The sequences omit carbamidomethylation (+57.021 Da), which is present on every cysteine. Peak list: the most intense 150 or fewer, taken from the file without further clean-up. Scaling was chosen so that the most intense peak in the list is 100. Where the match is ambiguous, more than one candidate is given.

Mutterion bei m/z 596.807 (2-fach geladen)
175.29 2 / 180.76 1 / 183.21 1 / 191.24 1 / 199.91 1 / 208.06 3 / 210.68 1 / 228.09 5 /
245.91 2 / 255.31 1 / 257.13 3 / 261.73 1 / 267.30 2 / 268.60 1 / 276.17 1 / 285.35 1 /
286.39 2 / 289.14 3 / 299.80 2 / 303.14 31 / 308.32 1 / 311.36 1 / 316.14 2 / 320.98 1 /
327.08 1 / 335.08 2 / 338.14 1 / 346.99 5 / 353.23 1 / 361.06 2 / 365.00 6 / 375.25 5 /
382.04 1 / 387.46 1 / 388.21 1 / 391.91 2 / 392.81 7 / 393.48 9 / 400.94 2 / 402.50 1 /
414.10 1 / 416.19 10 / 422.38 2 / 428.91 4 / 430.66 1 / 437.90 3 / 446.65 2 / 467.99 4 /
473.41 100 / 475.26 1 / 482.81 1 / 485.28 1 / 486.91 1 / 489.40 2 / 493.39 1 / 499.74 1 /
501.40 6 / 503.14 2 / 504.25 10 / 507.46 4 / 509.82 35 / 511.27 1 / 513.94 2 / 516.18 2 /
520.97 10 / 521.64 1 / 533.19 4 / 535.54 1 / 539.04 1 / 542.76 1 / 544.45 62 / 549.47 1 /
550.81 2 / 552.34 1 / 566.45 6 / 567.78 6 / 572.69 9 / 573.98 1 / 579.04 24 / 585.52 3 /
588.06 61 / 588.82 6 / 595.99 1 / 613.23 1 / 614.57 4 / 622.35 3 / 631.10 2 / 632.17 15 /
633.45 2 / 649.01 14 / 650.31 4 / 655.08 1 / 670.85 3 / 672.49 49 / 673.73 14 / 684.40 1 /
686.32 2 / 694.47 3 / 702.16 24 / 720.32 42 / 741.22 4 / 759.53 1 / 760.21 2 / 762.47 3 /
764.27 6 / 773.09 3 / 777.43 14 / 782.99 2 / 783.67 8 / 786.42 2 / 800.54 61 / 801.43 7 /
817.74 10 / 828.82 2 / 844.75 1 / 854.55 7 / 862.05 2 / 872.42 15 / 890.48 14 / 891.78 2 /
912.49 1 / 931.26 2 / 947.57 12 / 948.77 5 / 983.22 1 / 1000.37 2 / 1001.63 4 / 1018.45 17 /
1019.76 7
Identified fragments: b3-18 at 228.09 | y2 at 303.14 | b4-18 at 375.25 | b4 at 393.48 | y3 at 416.19 | y4 at 473.41 | b5-17 at 504.25 | y9^2 at 509.82 | y5 at 544.45 | precursor-18^2 at 588.06 | b6-17 at 632.17 | y6 at 672.49 | b7 at 720.32 | b8 at 777.43 | y7 at 800.54 | y7 M+1 at 801.43 | b9-18 at 872.42 | b9 at 890.48 | y8 at 947.57 | b10 or y9 at 1018.45
Sequence: SSAFQQAGIQR
Confidence: 99%
Matched intensity: 63%; Bond coverage: 8 of 10; Precursor neutral mass: 1191.599 Da; Specificity: one end was not made by the enzyme

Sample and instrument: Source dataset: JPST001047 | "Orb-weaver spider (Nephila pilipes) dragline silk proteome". Taxon: Nephila pilipes. Sample details: material: dragline silk. Peptides were produced with trypsin as the protease. Instrument = LTQ Orbitrap. Fragment masses are of low resolution, good to about 0.5 m/z.